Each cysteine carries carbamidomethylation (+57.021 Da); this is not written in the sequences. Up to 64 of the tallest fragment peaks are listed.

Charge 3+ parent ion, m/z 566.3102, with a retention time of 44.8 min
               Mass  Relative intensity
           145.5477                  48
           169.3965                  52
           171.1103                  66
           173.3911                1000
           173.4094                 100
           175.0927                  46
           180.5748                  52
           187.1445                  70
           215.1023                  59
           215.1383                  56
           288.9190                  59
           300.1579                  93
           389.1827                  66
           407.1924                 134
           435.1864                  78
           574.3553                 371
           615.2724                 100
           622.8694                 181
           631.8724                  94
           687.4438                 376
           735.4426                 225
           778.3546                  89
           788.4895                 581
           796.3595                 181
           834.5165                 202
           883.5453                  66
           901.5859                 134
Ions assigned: y7 at 788.4895, y6 at 687.4438, y5 at 574.3553, y11-H2O++ at 622.8694, b7 at 796.3595, y8 at 901.5859, a4 at 407.1924, b6-H2O at 615.2724, y11++ at 631.8724, b7-H2O at 778.3546, b4 at 435.1864, int LT-CO at 187.1445, y8-H2O at 883.5453, b2 at 215.1023, int LT at 215.1383
Peptide candidates:
1. VDGYPTYLTISQLVK: probable
PTMs: none; Molecular formula: C79H125N17O24; Mass error: +0.3 ppm; Explained intensity: 56%; Bond coverage: 6 of 14; From protein: Glycosyltransferase RgtA/B/C/D-like domain-containing protein (FEAC_29130, A0A0D8FQC8); Residues: 519-533; Observed mass: 1695.909 Da; Termini: one end was not made by the enzyme

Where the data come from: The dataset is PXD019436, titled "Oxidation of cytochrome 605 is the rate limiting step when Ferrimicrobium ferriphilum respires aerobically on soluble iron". Organism of origin: Ferrimicrobium acidiphilum DSM 19497. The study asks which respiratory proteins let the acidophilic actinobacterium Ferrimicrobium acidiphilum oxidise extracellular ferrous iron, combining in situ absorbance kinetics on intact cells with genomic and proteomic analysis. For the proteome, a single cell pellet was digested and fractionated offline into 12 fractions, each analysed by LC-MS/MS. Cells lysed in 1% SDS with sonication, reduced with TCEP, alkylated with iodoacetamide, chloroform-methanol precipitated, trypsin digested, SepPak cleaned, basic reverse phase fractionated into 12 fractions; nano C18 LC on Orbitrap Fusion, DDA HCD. The sample: run type: fraction series; strain: DSM 19497; material: cells; fraction: basic reverse phase fraction 02. Cleaved with trypsin. Mass spectrometer Orbitrap Fusion, fragmentation HCD.